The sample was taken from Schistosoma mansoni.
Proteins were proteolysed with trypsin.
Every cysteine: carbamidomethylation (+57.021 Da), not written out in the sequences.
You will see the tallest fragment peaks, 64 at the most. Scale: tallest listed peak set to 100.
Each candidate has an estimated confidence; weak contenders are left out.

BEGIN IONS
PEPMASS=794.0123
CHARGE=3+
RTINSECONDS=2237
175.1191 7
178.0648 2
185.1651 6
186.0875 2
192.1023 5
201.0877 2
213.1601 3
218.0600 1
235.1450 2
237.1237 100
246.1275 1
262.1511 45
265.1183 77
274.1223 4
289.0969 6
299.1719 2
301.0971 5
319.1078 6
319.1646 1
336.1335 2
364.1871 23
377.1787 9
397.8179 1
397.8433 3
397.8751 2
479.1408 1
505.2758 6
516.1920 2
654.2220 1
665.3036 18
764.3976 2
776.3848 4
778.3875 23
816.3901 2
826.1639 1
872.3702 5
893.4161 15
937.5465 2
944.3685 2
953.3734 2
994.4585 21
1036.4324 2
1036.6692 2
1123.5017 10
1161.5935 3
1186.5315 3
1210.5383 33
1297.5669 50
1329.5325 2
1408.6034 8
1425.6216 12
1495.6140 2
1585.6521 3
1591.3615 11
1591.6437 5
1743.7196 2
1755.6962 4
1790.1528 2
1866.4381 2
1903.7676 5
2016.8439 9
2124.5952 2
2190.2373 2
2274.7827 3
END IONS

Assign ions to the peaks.
  175.12 y1
  262.15 y2
  377.18 y3
  505.28 y4
  665.30 y5
  778.39 y6
  893.42 y7
  994.46 y8
  1123.50 y9
  1210.54 y10
  1297.57 y11
  1425.62 y12
  1585.65 y13
  1743.72 y15
  872.37 y15(2+)
  1903.77 y16
  2016.84 y17
  265.12 b2
  364.19 b3
  1408.60 y12-NH3
  237.12 a2
  185.17 internal VL-CO
  213.16 internal VL
  218.06 internal CG
  246.13 internal LC-CO
  274.12 internal LC
  289.10 internal CQ
  301.10 internal CGT-H2O
  319.11 internal CGT
  479.14 internal CGTC

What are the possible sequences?
TYVLCGTCQSSETDLCKDSR (prob. 99%)